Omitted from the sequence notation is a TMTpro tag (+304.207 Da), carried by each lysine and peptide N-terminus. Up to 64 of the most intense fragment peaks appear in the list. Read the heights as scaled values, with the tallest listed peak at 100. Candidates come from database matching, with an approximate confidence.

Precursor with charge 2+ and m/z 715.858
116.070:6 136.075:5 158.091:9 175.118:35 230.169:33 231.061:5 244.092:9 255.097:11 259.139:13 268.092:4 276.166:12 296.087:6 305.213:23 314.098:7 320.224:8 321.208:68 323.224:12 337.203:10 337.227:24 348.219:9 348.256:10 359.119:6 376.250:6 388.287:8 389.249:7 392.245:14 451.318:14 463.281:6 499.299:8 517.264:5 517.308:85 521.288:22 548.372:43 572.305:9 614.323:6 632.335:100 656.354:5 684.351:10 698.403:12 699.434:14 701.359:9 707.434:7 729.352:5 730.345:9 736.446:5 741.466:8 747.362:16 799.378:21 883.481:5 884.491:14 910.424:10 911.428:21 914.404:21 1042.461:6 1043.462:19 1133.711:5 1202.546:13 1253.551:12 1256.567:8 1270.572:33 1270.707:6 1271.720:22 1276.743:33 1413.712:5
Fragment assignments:
175.12  y1
276.17  y2
389.25  y3
517.31  y4
632.34  y5
747.36  y6
910.42  y7
392.25  b1
521.29  b2
684.35  b3
799.38  b4
914.40  b5
1042.46  b6
158.09  y1-17
259.14  y2-17
499.30  y4-18
614.32  y5-18
729.35  y6-18
656.35  a3
231.06  int N[Deamidated]D
244.09  int DQ
359.12  int N[Deamidated]DQ
136.08  imm. Y
305.21  intact tag
Proposed peptides:
* SEYN[Deamidated]DQLTR (confidence 0.99)
Modified residues: deamidation on N4
Theoretical neutral mass: 1429.7010 Da
Share of listed intensity explained: 45%
Backbone bonds with an ion: 8 of 8
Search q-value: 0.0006
Source protein: Carnitine O-palmitoyltransferase 2, mitochondrial (Cpt2, P52825)
Residues: 143-151
Protein's organism: Mus musculus
Order not shown by the fragments: none

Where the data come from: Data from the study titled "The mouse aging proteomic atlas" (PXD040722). Taxon: Mus musculus. The sample: strain: C57BL/6J; genotype: wild type; mixed in run: ages 6, 15, 24 and 30 months. The peptides result from digestion with trypsin. Spectrometer: Orbitrap Fusion Lumos.